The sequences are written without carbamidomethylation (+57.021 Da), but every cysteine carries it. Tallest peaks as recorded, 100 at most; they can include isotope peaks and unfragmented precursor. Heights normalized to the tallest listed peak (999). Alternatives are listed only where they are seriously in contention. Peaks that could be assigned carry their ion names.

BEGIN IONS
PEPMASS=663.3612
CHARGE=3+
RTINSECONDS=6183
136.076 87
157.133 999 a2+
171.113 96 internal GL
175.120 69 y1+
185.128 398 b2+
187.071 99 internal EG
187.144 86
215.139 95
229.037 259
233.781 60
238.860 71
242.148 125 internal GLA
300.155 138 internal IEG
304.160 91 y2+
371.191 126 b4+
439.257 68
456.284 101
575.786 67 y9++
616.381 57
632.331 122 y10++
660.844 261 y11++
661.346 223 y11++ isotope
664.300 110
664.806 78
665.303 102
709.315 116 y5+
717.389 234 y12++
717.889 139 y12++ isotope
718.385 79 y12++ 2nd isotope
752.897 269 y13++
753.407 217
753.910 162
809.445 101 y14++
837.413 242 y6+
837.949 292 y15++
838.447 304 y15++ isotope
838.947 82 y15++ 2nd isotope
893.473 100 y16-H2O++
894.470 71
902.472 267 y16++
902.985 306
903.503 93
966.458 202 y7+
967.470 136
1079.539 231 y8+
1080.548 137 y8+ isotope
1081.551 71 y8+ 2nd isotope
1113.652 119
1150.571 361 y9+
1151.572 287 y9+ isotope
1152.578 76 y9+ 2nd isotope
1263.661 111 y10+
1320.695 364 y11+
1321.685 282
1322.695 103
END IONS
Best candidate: AIEGLALGLALEKFEEER (very strong)
Precursor mass error: -0.4 ppm
Intensity explained: 72%
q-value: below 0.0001
From protein: Voltage-dependent R-type calcium channel subunit alpha-1E (CACNA1E, Q15878)
Location: 832-849
Measured neutral mass: 1987.062 Da

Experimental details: The sample originates from Homo sapiens. Sample details: material: frontal cortex; clinical group: Alzheimer's disease. Proteolysis was carried out with trypsin. Acquired on Orbitrap Eclipse with HCD.